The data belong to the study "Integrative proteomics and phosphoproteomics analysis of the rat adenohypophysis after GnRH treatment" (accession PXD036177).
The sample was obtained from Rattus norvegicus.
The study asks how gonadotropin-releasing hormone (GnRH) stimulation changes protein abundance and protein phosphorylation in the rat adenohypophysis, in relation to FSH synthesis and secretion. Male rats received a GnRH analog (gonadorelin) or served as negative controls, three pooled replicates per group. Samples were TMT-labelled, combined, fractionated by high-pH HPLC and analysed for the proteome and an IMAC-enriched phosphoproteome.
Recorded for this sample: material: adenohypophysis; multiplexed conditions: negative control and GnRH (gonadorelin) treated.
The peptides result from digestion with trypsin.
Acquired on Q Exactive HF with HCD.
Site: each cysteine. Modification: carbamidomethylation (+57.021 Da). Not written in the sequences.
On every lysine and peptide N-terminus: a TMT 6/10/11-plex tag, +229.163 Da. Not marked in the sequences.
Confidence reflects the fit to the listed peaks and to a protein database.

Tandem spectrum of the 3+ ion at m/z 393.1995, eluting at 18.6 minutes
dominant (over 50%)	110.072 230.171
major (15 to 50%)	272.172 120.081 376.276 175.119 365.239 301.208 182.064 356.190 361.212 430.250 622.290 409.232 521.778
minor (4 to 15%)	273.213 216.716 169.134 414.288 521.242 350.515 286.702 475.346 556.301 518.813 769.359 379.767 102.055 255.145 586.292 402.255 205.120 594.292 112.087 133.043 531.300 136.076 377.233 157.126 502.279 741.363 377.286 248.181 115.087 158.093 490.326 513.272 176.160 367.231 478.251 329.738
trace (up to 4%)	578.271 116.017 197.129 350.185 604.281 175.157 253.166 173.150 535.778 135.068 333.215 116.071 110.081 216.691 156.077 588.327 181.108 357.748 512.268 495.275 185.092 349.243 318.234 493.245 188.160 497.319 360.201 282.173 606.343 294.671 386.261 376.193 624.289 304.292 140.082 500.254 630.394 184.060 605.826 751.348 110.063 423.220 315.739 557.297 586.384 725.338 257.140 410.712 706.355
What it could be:
1) MCTFHPR [99%]
Elemental formula: C48[13C]4H81N14[15N]O12S2
Calculated monoisotopic mass: 1176.5735 Da
Error: +2.7 ppm
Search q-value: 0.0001
Protein match: Plasma kallikrein (Klkb1, P14272)
Taxon: Rattus norvegicus
Precursor neutral mass: 1176.577 Da
Explained peaks:
m/z 110.072: imm(H)
m/z 112.087: imm(R-NH3)
m/z 120.081: imm(F)
m/z 133.043: imm(C(cam))
m/z 158.093: y1-NH3
m/z 175.119: y1
m/z 205.120: y3^2
m/z 230.171: cleaved tag
m/z 255.145: y2-NH3
m/z 272.172: y2
m/z 333.215: a1
m/z 361.212: b1
m/z 409.232: y3
m/z 493.245: a2
m/z 521.242: b2
m/z 556.301: y4
m/z 594.292: a3
m/z 604.281: b3-H2O
m/z 622.290: b3
m/z 741.363: a4
m/z 751.348: b4-H2O
m/z 769.359: b4